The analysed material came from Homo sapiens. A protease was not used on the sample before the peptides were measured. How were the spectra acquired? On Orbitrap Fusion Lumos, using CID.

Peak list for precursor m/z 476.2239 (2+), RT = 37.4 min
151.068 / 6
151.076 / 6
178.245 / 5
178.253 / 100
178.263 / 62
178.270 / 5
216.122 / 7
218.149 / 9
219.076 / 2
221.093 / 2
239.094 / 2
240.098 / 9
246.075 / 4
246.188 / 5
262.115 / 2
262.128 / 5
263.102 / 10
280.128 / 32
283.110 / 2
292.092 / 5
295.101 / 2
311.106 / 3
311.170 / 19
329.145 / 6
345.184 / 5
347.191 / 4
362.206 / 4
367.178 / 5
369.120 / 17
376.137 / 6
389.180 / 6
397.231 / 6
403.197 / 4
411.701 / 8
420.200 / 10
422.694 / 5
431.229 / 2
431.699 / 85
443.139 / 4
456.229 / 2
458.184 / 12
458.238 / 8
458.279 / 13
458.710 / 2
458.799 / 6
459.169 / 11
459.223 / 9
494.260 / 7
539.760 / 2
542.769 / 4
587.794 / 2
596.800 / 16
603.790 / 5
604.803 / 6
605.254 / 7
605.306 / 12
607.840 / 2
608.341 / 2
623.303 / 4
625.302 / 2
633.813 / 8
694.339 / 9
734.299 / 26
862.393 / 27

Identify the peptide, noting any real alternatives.
(ac)-SQAEFEKA [very strong, 99%]

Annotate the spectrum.
218.149 y(2); 240.098 b(2)-18; 329.145 b(3); 347.191 y(3); 411.701 y(7)^2; 422.694 b(7)-18^2; 431.699 b(7)^2; 458.184 b(4); 494.260 y(4); 605.254 b(5); 623.303 y(5); 694.339 y(6); 734.299 b(6); 862.393 b(7)